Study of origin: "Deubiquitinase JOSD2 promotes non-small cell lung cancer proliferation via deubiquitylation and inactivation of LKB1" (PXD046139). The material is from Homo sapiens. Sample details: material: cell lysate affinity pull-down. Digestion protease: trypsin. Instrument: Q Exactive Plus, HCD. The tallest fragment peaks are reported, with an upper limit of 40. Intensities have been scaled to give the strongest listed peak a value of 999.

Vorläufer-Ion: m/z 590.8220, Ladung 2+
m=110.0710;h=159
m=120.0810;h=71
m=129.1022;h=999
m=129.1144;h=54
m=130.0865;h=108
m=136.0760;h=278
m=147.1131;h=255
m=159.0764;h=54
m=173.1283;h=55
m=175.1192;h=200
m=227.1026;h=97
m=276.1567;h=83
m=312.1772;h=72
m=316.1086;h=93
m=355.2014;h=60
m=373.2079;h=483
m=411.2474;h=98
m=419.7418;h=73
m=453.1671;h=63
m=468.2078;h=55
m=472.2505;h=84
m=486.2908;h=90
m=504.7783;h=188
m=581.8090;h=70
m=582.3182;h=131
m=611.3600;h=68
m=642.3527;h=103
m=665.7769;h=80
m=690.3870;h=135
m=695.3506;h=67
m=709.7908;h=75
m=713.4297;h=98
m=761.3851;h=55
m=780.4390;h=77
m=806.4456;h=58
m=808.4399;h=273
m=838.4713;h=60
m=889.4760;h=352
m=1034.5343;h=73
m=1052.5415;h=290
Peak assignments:
y1-H2O	129.1022
y3	373.2079
y8	889.4760
y9	1052.5415
imm Y	136.0760
b7	808.4399
y1	147.1131
y6	690.3870
precursor-NH3++	582.3182
y1-NH3	130.0865
internal PE	227.1026
y4	486.2908
y2	276.1567
a7	780.4390
b9	1034.5343
imm F	120.0810
precursor-H2O++	581.8090
b6	695.3506
y3-H2O	355.2014
Rank 1: KYAQGFLPEK
Reliability: 0.99
Theoretical neutral mass: 1179.6288 Da
Matched intensity: 68%
Protein: Polyhomeotic-like protein 2 (PHC2, Q8IXK0)
Species: Homo sapiens
Measured neutral mass: 1179.629 Da